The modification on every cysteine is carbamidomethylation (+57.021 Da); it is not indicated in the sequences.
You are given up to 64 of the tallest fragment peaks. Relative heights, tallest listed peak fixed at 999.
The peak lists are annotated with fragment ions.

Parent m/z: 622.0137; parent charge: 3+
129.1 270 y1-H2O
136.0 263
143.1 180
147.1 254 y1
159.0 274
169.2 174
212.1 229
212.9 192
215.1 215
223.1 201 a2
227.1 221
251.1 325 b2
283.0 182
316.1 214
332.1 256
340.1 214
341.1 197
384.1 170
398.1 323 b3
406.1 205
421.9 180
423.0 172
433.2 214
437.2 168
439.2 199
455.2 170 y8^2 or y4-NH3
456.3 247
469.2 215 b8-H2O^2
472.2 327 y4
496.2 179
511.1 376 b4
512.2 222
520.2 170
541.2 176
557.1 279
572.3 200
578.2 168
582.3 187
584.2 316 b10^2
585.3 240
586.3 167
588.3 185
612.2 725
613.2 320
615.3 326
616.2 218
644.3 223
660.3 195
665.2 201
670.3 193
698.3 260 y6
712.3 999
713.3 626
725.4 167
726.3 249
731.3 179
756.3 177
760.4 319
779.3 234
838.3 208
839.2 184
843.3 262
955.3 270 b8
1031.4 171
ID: HLM(ox)LVDDDPNLILLVK
Match probability: 99%
Mods: oxidation on M3
Calculated mass: 1863.0176 Da
Share of listed intensity explained: 21%
Precursor neutral mass: 1863.019 Da

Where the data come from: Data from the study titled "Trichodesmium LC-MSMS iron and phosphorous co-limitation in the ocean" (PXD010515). The material is from Trichodesmium erythraeum IMS101. Conditions of this sample: strain: IMS101. Enzyme: trypsin. Which instrument? Orbitrap Fusion. Expect fragment mass errors of up to 0.5 m/z.